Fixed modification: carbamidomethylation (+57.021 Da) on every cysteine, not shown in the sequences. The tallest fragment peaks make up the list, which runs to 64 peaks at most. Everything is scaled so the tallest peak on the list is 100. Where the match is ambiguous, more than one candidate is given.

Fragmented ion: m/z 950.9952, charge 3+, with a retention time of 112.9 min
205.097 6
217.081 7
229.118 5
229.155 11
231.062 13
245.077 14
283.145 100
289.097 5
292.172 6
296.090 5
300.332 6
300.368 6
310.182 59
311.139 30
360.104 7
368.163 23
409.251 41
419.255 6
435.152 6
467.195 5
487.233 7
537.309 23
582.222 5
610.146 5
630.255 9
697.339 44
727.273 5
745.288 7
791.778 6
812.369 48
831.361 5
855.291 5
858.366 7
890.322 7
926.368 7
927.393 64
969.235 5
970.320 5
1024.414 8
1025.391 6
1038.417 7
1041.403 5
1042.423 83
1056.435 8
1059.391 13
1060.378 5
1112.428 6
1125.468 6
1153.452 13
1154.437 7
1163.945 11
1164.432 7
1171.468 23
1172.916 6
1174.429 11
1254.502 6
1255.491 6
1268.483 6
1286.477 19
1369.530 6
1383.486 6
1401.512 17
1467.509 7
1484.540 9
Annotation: FG internal 205.10, ED-28 internal 217.08, DL internal 229.12, DD internal 231.06, ED internal 245.08, a2 283.15, CQ internal 289.10, y2-18 292.17, y2 310.18, b2 311.14, EDD internal 360.10, b3 368.16, y3 409.25, GFDD internal 435.15, FGFD internal 467.20, y4 537.31, b5 630.26, y5 697.34, b6-18 727.27, b6 745.29, y6 812.37, b7 858.37, y7 927.39, y8-18 1024.41, y8-17 1025.39, y8 1042.42, b9-98 1056.44, y9-18 1153.45, y9-17 1154.44, y9 1171.47, y10-18 1268.48, y10 1286.48, y11 1401.51, b12-98 1467.51
Suggested sequence: YFGFDDLS[Phospho]ES[Phospho]EDDEDDDCQVER[Label:13C(6)] (confidence 99%)
Modified residues: phosphorylation on S8, phosphorylation on S10 and a heavy SILAC label on R22; Formula: C104[13C]6H155N27O56P2S; Precursor error: +4.5 ppm; Bond coverage: 15 of 21; Source protein: Wings apart-like protein homolog (WAPL, Q7Z5K2); Position in protein: 452-473; Neutral mass: 2849.964 Da

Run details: Organism: Homo sapiens. Conditions of this sample: strain: Jurkat (CD22BBz CAR clone) co-incubated with NALM6; material: cells; time: 15 min co-incubation; extract: phosphopeptides (TiO2 and Fe-NTA enrichment); fraction: high pH fraction 6. Digestion of the proteins employed trypsin. Peptides were fragmented with HCD and the spectra were recorded on Q Exactive HF-X.